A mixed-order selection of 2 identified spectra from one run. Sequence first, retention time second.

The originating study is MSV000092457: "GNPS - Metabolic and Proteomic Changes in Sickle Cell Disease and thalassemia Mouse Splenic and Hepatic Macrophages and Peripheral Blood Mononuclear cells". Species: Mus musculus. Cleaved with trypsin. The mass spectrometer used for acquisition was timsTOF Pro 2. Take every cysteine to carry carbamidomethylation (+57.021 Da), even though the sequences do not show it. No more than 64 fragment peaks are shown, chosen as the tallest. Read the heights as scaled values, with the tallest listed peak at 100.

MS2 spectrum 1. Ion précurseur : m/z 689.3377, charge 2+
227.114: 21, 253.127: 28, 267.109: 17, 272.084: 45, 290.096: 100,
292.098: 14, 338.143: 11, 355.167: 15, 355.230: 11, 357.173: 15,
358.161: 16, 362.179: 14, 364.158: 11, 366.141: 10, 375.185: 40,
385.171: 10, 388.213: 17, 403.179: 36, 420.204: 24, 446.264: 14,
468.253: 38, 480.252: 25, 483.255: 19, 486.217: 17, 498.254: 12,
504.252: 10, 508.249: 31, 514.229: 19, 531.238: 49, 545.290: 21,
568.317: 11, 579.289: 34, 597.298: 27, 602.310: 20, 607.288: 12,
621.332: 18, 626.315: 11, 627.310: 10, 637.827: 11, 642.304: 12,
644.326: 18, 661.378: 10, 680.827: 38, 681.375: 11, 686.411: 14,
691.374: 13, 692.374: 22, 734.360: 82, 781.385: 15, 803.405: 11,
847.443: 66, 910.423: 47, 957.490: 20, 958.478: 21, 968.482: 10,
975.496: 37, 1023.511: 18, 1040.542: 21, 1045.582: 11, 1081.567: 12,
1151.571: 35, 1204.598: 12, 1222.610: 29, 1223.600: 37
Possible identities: {"SSDLQLHELQAH": "99%"}
Ion assignments: 227.114 (y2), 355.167 (y3), 468.253 (y4), 597.298 (y5), 734.360 (y6), 847.443 (y7), 975.496 (y8), 602.310 (y10++), 290.096 (b3), 403.179 (b4), 531.238 (b5), 644.326 (b6), 781.385 (b7), 910.423 (b8), 1023.511 (b9), 1151.571 (b10), 1222.610 (b11), 338.143 (y3-NH3), 579.289 (y5-H2O), 957.490 (y8-H2O), 958.478 (y8-NH3), 272.084 (b3-H2O), 385.171 (b4-H2O), 626.315 (b6-H2O), 1204.598 (b11-H2O), 375.185 (a4), 680.827 (prec-NH3++), 267.109 (int(HE)), 508.249 (int(QLHE))
RT: 18.3 min

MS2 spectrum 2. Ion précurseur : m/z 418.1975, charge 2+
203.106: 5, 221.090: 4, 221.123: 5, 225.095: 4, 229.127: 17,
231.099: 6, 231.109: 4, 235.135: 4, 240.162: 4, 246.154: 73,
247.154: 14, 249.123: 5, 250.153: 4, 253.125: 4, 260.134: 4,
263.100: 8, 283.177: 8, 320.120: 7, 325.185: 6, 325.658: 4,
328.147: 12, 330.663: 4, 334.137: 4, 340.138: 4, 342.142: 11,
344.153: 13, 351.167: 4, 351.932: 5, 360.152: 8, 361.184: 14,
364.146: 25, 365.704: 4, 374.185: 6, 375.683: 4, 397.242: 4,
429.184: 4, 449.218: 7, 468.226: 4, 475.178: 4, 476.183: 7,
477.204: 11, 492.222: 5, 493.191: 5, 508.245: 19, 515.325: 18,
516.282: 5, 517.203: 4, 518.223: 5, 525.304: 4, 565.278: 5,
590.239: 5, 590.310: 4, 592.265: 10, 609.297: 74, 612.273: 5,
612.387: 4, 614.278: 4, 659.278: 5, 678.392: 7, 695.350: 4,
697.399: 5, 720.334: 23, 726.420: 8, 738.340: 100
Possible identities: {"PETFDAR": "99%"}
Ion assignments: 246.154 (y2), 361.184 (y3), 508.245 (y4), 609.297 (y5), 738.340 (y6), 328.147 (b3), 590.239 (b5), 229.127 (y2-NH3), 344.153 (y3-NH3), 592.265 (y5-NH3), 720.334 (y6-H2O), 231.109 (int(TF-H2O)), 249.123 (int(TF)), 263.100 (int(FD)), 334.137 (int(FDA)), 364.146 (int(TFD)), 493.191 (int(ETFD))
RT: 18.2 min